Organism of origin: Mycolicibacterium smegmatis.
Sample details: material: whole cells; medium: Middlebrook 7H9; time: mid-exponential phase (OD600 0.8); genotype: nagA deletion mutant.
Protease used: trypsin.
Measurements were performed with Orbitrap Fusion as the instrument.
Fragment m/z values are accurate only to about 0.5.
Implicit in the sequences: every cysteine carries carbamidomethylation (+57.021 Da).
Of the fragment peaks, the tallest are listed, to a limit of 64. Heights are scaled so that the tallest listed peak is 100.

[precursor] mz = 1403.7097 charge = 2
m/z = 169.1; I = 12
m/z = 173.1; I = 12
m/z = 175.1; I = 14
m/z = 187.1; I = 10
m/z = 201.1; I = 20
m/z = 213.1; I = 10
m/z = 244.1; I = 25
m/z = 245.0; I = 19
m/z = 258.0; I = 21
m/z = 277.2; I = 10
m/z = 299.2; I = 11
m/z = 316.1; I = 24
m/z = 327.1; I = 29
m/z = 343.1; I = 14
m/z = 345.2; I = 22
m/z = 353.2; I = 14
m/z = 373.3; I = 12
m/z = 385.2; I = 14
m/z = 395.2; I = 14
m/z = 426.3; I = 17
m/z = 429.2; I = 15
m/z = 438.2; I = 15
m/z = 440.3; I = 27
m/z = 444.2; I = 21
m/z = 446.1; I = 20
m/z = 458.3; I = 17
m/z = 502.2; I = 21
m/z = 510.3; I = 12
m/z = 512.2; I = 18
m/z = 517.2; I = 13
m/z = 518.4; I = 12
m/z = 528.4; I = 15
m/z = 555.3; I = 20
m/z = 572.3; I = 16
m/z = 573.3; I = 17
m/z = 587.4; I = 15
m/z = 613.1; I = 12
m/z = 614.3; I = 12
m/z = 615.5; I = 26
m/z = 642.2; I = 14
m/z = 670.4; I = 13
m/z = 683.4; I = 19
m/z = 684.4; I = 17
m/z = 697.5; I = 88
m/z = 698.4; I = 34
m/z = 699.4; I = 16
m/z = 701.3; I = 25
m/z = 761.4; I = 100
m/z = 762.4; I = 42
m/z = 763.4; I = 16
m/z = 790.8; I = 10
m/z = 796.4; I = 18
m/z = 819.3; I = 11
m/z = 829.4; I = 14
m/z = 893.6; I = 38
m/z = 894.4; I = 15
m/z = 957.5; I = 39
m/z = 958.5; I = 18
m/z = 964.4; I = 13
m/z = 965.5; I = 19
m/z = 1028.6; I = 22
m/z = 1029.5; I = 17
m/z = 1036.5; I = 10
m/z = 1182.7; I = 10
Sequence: SGLSLDQIGAFEVNEAFAPVPM(ox)AWLK (prob. 0.90)
Mods: oxidation on M22
Error: +0.0 ppm
Explained intensity: 39%
Cleavages seen: 10 of 25
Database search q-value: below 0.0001
Protein match: Acyl-CoA dehydrogenase (MSMEG_5199, A0R2Q7)
Location: 296-321
Measured neutral mass: 2805.405 Da
Annotated peaks:
m/z = 169.1; I = 12; ann = n/a
m/z = 173.1; I = 12; ann = n/a
m/z = 175.1; I = 14; ann = n/a
m/z = 187.1; I = 10; ann = n/a
m/z = 201.1; I = 20; ann = n/a
m/z = 213.1; I = 10; ann = n/a
m/z = 244.1; I = 25; ann = n/a
m/z = 245.0; I = 19; ann = n/a
m/z = 258.0; I = 21; ann = b3
m/z = 277.2; I = 10; ann = n/a
m/z = 299.2; I = 11; ann = n/a
m/z = 316.1; I = 24; ann = n/a
m/z = 327.1; I = 29; ann = b4-18
m/z = 343.1; I = 14; ann = n/a
m/z = 345.2; I = 22; ann = b4
m/z = 353.2; I = 14; ann = n/a
m/z = 373.3; I = 12; ann = n/a
m/z = 385.2; I = 14; ann = n/a
m/z = 395.2; I = 14; ann = n/a
m/z = 426.3; I = 17; ann = n/a
m/z = 429.2; I = 15; ann = y3-17
m/z = 438.2; I = 15; ann = n/a
m/z = 440.3; I = 27; ann = b5-18
m/z = 444.2; I = 21; ann = n/a
m/z = 446.1; I = 20; ann = y3
m/z = 458.3; I = 17; ann = b5
m/z = 502.2; I = 21; ann = n/a
m/z = 510.3; I = 12; ann = n/a
m/z = 512.2; I = 18; ann = n/a
m/z = 517.2; I = 13; ann = y4
m/z = 518.4; I = 12; ann = n/a
m/z = 528.4; I = 15; ann = n/a
m/z = 555.3; I = 20; ann = b6-18
m/z = 572.3; I = 16; ann = n/a
m/z = 573.3; I = 17; ann = b6
m/z = 587.4; I = 15; ann = n/a
m/z = 613.1; I = 12; ann = n/a
m/z = 614.3; I = 12; ann = n/a
m/z = 615.5; I = 26; ann = n/a
m/z = 642.2; I = 14; ann = n/a
m/z = 670.4; I = 13; ann = n/a
m/z = 683.4; I = 19; ann = b7-18
m/z = 684.4; I = 17; ann = n/a
m/z = 697.5; I = 88; ann = n/a
m/z = 698.4; I = 34; ann = n/a
m/z = 699.4; I = 16; ann = n/a
m/z = 701.3; I = 25; ann = b7
m/z = 761.4; I = 100; ann = y6
m/z = 762.4; I = 42; ann = y6 M+1
m/z = 763.4; I = 16; ann = n/a
m/z = 790.8; I = 10; ann = n/a
m/z = 796.4; I = 18; ann = b8-18
m/z = 819.3; I = 11; ann = n/a
m/z = 829.4; I = 14; ann = n/a
m/z = 893.6; I = 38; ann = n/a
m/z = 894.4; I = 15; ann = n/a
m/z = 957.5; I = 39; ann = y8
m/z = 958.5; I = 18; ann = y8 M+1
m/z = 964.4; I = 13; ann = n/a
m/z = 965.5; I = 19; ann = n/a
m/z = 1028.6; I = 22; ann = y9
m/z = 1029.5; I = 17; ann = y9 M+1
m/z = 1036.5; I = 10; ann = n/a
m/z = 1182.7; I = 10; ann = n/a